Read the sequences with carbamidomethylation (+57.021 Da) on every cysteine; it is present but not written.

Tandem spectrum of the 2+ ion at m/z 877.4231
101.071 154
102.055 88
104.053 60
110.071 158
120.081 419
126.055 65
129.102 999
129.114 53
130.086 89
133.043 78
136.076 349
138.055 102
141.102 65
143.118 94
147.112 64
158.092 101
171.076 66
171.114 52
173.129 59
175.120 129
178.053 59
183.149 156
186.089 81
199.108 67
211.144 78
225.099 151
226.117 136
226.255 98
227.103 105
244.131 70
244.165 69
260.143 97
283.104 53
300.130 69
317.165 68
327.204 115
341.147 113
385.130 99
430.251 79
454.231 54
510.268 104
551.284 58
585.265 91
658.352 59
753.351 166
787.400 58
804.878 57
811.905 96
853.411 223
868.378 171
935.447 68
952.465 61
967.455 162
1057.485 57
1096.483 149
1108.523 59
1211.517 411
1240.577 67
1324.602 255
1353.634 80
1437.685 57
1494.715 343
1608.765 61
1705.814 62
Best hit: MKGLIDEVDQDFTSR
Chance of being right: 0.99
Molecular formula: C74H120N20O27S
Error: -2.1 ppm
Explained intensity: 41%
Bond coverage: 11 of 14
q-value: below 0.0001
Order not fixed by the main ion series: Q10-D11, F12-S14
Labelled peaks: y1 175.120; y4 510.268; y6 753.351; y7 868.378; y8 967.455; y9 1096.483; y10 1211.517; y11 1324.602; y12 1437.685; y13 1494.715; y14++ 811.905; b2 260.143; b3 317.165; b4 430.251; b6 658.352; b7 787.400; y1-NH3 158.092; Q immonium 101.071; E immonium 102.055; M immonium 104.053; F immonium 120.081; R immonium 129.114

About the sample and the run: Digestion: trypsin. Run on Orbitrap Exploris 480.